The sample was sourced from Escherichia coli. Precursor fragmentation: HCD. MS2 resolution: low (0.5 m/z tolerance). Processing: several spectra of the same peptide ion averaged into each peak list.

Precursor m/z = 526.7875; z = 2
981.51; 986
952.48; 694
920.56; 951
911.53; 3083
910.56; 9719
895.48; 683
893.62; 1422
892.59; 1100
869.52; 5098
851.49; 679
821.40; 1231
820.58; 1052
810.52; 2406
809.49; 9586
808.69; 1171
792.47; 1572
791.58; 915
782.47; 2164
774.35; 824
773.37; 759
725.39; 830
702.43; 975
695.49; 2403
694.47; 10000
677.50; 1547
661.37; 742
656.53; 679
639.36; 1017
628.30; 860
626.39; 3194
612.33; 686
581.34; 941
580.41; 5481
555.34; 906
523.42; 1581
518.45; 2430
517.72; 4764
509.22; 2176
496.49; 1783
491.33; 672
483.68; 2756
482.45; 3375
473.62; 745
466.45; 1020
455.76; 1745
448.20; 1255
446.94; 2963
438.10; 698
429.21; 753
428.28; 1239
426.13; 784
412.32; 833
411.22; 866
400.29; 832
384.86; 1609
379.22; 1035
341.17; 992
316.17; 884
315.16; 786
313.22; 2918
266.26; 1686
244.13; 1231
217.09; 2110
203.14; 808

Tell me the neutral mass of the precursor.
1051.560 Da, found by subtracting 1.00728 from the m/z and multiplying the difference by 2.

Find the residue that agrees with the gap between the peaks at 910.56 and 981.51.
Gap of 70.95 observed, consistent with residue mass 71.04 for alanine (A).

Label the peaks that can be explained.
| m/z | ion |
|---|---|
| 694.47 | y_7 |
| 910.56 | y_9 |
| 809.49 | y_8 |
| 580.41 | y_6 |
| 517.72 | precursor-H2O 2+ |
| 482.45 | y_10-H2O 2+ |
| 911.53 | y_9 iso1 |
| 810.52 | y_8 iso1 |
| 695.49 | y_7 iso1 |
| 455.76 | y_9 2+ |
| 523.42 | y_5 |
| 792.47 | y_8-NH3 |
| 244.13 | b_3 |
| 379.22 | y_3 |
| 466.45 | y_4 |
| 341.17 | b_4-H2O |
| 981.51 | y_10 |
| 581.34 | y_6 iso1 |
| 491.33 | y_10 2+ |

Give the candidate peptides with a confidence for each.
1) AATDNGGSL(+6)IK | 0.99